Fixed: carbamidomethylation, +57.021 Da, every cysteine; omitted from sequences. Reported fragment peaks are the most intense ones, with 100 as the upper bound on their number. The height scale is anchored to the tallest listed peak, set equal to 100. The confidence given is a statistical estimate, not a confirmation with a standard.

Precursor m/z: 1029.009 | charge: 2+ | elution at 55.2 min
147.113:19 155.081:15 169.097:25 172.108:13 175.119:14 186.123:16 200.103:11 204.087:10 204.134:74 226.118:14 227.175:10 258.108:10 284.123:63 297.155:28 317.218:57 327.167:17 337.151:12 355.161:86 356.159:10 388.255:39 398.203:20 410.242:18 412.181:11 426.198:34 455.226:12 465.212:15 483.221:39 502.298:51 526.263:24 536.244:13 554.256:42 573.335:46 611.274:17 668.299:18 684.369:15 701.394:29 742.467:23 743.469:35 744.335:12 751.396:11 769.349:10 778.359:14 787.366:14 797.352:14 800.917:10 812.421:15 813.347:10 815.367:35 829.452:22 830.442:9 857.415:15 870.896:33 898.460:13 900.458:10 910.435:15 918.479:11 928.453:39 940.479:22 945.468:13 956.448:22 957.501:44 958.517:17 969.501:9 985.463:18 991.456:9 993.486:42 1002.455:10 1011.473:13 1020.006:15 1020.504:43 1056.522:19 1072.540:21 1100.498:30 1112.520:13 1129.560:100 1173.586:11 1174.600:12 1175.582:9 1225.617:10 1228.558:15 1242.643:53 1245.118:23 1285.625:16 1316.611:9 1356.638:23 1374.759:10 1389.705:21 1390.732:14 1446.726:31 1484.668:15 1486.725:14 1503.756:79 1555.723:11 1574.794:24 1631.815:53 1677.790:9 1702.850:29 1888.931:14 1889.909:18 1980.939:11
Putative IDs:
1) APGEAGAGGFLGDQQQANALGK	very strong, 99%
Chemical formula: C87H137N27O31; Calculated monoisotopic mass: 2055.9974 Da; Matched intensity: 69%; Bonds covered: 21 of 21; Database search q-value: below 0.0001; Residues the ladder does not order: none
Peaks accounted for: y(1) 147.113; y(2) 204.134; y(3) 317.218; y(4) 388.255; y(5) 502.298; y(6) 573.335; y(7) 701.394; y(8) 829.452; y(10) 1072.540; y(11) 1129.560; y(12) 1242.643; y(13) 1389.705; y(14) 1446.726; y(15) 1503.756; y(16) 1574.794; y(17) 1631.815; y(18) 1702.850; y(21)++ 993.486; b(2) 169.097; b(3) 226.118; b(4) 355.161; b(5) 426.198; b(6) 483.221; b(7) 554.256; b(8) 611.274; b(9) 668.299; b(10) 815.367; b(11) 928.453; b(13) 1100.498; b(14) 1228.558; b(16) 1484.668; b(17) 1555.723; y(2)-H2O 186.123; y(7)-NH3 684.369; y(8)-NH3 812.421; y(9)-NH3 940.479; y(12)-NH3 1225.617; y(15)-NH3 1486.725; b(4)-H2O 337.151; b(6)-H2O 465.212; b(7)-H2O 536.244; b(10)-H2O 797.352; b(11)-H2O 910.435; a(4) 327.167; a(5) 398.203; a(6) 455.226; a(7) 526.263; a(11) 900.458; precursor-H2O++ 1020.006; int(PG) 155.081; int(QA-CO) 172.108; int(QA) 200.103; int(GEA) 258.108; int(PGE) 284.123; int(PGEAG) 412.181

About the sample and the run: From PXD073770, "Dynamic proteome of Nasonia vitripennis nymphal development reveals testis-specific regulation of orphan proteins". In terms of species, the sample is from Nasonia vitripennis. Protease: trypsin. Spectrometer: Q Exactive HF.